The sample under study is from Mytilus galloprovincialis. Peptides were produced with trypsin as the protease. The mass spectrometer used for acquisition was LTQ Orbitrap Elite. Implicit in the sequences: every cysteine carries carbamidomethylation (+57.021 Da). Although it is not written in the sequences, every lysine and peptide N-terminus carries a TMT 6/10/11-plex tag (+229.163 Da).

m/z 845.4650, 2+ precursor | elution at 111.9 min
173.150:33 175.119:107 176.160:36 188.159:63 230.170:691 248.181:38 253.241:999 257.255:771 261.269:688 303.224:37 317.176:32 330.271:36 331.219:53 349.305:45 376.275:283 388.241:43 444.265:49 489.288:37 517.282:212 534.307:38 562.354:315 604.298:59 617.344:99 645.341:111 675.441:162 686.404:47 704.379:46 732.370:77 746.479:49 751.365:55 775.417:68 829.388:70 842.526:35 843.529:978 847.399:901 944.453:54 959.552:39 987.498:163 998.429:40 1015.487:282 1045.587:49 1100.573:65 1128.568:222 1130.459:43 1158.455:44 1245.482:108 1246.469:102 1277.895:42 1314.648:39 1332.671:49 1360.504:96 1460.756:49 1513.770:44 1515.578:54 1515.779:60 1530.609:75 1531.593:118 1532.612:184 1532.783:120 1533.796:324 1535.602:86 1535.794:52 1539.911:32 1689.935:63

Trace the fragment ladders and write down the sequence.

Neutral precursor mass: 1688.915 Da, from m/z 845.4650 at charge 2+.

y ladder, read from the C-terminal end, beginning with water plus a proton (19.018):
y1 376.275: +357.257 = K(+229.16)
y2 562.354: +186.079 = W
y3 675.441: +113.087 = L/I
y4 746.479: +71.038 = A
y5 843.529: +97.050 = P
y7 1045.587: +202.058 = possibly A + M, or D + S (order not shown)
Mass difference, last y ion to MH+: 644.34 = a stretch that the mass alone does not identify

The b-ion series, read from the N-terminus, with a start of 1.007 (one proton):
b1 331.219: +330.212 = T with the terminal +229.16
b2 388.241: +57.022 = G
b3 517.282: +129.041 = E
b4 645.341: +128.059 = Q
b5 732.370: +87.029 = S
b6 847.399: +115.029 = D
b7 944.453: +97.054 = P
b8 1015.487: +71.034 = A
b9 1128.568: +113.081 = L/I
b10 1314.648: +186.080 = W
From the last b ion to the whole peptide (MH+ - H2O): 357.26 = K(+229.16)

TGEQSDPALWK is the matched peptide, and its calculated mass is 1688.914 Da. Caveat: nothing in these steps tells L from I.

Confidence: 99%
Fragment matches: 376.275 -> y1, 562.354 -> y2, 675.441 -> y3, 746.479 -> y4, 843.529 -> y5, 1045.587 -> y7, 331.219 -> b1, 388.241 -> b2, 517.282 -> b3, 645.341 -> b4, 732.370 -> b5, 847.399 -> b6, 944.453 -> b7, 1015.487 -> b8, 1128.568 -> b9, 1314.648 -> b10, 829.388 -> b6-H2O, 303.224 -> a1, 489.288 -> a3, 617.344 -> a4, 704.379 -> a5, 987.498 -> a8, 1100.573 -> a9, 230.170 -> intact tag